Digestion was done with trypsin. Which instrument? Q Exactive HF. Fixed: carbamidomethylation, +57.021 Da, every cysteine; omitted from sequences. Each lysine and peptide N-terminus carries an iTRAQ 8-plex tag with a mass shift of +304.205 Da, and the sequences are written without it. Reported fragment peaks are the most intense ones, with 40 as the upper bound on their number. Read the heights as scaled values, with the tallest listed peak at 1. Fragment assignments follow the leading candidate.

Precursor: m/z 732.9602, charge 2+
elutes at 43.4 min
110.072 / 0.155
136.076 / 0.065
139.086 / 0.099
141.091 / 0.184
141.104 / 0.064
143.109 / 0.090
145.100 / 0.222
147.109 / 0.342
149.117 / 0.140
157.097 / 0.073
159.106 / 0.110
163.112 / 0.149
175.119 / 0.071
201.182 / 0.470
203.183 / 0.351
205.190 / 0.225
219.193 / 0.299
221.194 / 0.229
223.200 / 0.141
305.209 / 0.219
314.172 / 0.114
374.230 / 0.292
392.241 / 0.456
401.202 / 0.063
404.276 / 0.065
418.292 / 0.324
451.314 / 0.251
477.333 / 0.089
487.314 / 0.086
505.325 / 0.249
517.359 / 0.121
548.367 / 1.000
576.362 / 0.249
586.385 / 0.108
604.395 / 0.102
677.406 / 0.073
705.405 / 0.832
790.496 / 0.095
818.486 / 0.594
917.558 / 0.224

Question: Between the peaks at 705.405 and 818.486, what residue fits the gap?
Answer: Taking the difference yields 113.081, in agreement with leucine or isoleucine (L/I), residue mass 113.084.

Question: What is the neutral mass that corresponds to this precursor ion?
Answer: That works out to 1463.906 Da: (m/z − 1.00728) × 2.

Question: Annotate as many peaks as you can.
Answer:
* 451.314 = y1 +K
* 548.367 = y2 +P
* 392.241 = b1 +S
* 505.325 = b2 +I
* 576.362 = b3 +A
* 705.405 = b4 +E
* 818.486 = b5 +L
* 917.558 = b6 +V
* 487.314 = b2-H2O
* 477.333 = a2
* 677.406 = a4
* 790.496 = a5
* 305.209 = cleaved tag

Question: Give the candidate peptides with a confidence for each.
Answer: {"SIAELVPK": "99%"}